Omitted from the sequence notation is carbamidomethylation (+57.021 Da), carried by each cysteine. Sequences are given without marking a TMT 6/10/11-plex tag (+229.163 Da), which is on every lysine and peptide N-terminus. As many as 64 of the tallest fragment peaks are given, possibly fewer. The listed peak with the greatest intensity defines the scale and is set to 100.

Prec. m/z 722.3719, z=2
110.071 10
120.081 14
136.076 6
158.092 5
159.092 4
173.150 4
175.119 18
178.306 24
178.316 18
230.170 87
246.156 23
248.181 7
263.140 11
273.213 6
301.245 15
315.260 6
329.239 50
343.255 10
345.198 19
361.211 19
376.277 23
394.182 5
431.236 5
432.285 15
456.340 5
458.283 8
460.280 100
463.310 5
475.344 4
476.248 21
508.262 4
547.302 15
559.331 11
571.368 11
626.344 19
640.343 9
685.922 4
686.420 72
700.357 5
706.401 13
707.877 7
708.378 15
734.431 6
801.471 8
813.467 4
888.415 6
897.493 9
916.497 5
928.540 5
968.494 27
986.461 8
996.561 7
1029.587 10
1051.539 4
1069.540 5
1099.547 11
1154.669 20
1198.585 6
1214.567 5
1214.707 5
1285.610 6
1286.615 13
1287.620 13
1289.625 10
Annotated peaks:
120.081	F immonium
158.092	y1-NH3
175.119	y1
230.170	tag ion
246.156	y2
345.198	b1
458.283	b2
476.248	y4
559.331	b3
706.401	b4
968.494	b6
986.461	y8
1051.539	b7-H2O
1069.540	b7
1099.547	y9
1198.585	b8
Proposed peptides:
1. DITFFDTEAR - high, 99%
Elemental formula: C62[13C]4H99N14[15N]O21 | Theoretical neutral mass: 1442.7244 Da | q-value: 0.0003 | Measured neutral mass: 1442.729 Da | Residues whose order the peaks leave open: F5-D6

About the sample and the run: Sample origin: Arabidopsis thaliana. Experimental condition: strain: Col-4; material: seedlings; genotype: wild type; medium: half-strength Murashige and Skoog, 1% sucrose, agar; fraction: 5. Proteins were digested with trypsin. Data were collected with HCD fragmentation on Orbitrap Fusion Lumos.